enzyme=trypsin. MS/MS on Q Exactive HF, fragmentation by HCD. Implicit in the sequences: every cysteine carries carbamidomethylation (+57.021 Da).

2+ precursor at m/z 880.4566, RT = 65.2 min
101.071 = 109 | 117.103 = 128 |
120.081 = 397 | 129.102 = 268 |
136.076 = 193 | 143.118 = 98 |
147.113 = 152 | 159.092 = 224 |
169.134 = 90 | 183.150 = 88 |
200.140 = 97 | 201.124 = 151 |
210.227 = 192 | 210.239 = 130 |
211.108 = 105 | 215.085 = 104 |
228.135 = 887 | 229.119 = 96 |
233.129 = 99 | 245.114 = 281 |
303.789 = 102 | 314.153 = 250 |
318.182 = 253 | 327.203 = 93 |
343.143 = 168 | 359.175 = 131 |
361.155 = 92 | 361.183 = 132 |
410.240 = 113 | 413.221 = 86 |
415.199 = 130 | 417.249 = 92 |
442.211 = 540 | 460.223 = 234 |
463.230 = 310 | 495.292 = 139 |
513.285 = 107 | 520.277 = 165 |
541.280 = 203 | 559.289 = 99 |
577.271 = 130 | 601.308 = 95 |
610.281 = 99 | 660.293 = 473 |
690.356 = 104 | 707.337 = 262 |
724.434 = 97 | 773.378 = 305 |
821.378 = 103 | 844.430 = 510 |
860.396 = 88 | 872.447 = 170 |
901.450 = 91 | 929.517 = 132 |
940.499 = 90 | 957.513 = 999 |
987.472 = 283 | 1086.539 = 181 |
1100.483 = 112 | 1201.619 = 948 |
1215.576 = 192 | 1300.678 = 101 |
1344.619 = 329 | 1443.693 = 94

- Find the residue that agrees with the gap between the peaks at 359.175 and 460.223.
  Gap: 101.048 | Match: threonine (T) | Residue mass: 101.048

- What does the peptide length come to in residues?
  Length: 16 residues.

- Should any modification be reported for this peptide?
  No, none to report.

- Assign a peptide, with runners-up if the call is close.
  - VQMTVPGIINPHDIPE - 99%

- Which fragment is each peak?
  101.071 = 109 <Q immonium> | 117.103 = 128 <unassigned> |
120.081 = 397 <unassigned> | 129.102 = 268 <unassigned> |
136.076 = 193 <unassigned> | 143.118 = 98 <unassigned> |
147.113 = 152 <unassigned> | 159.092 = 224 <unassigned> |
169.134 = 90 <unassigned> | 183.150 = 88 <unassigned> |
200.140 = 97 <a2> | 201.124 = 151 <unassigned> |
210.227 = 192 <unassigned> | 210.239 = 130 <unassigned> |
211.108 = 105 <b2-NH3> | 215.085 = 104 <unassigned> |
228.135 = 887 <b2> | 229.119 = 96 <unassigned> |
233.129 = 99 <unassigned> | 245.114 = 281 <y2> |
303.789 = 102 <unassigned> | 314.153 = 250 <unassigned> |
318.182 = 253 <unassigned> | 327.203 = 93 <unassigned> |
343.143 = 168 <internal QMT-H2O> | 359.175 = 131 <b3> |
361.155 = 92 <internal QMT> | 361.183 = 132 <unassigned> |
410.240 = 113 <unassigned> | 413.221 = 86 <unassigned> |
415.199 = 130 <unassigned> | 417.249 = 92 <unassigned> |
442.211 = 540 <b4-H2O> | 460.223 = 234 <b4> |
463.230 = 310 <internal PHDI> | 495.292 = 139 <internal PGIIN> |
513.285 = 107 <unassigned> | 520.277 = 165 <unassigned> |
541.280 = 203 <b5-H2O> | 559.289 = 99 <b5> |
577.271 = 130 <unassigned> | 601.308 = 95 <y11++> |
610.281 = 99 <y5> | 660.293 = 473 <unassigned> |
690.356 = 104 <unassigned> | 707.337 = 262 <y6> |
724.434 = 97 <unassigned> | 773.378 = 305 <unassigned> |
821.378 = 103 <y7> | 844.430 = 510 <unassigned> |
860.396 = 88 <unassigned> | 872.447 = 170 <unassigned> |
901.450 = 91 <unassigned> | 929.517 = 132 <unassigned> |
940.499 = 90 <unassigned> | 957.513 = 999 <unassigned> |
987.472 = 283 <unassigned> | 1086.539 = 181 <y10-H2O> |
1100.483 = 112 <unassigned> | 1201.619 = 948 <y11> |
1215.576 = 192 <unassigned> | 1300.678 = 101 <y12> |
1344.619 = 329 <unassigned> | 1443.693 = 94 <unassigned>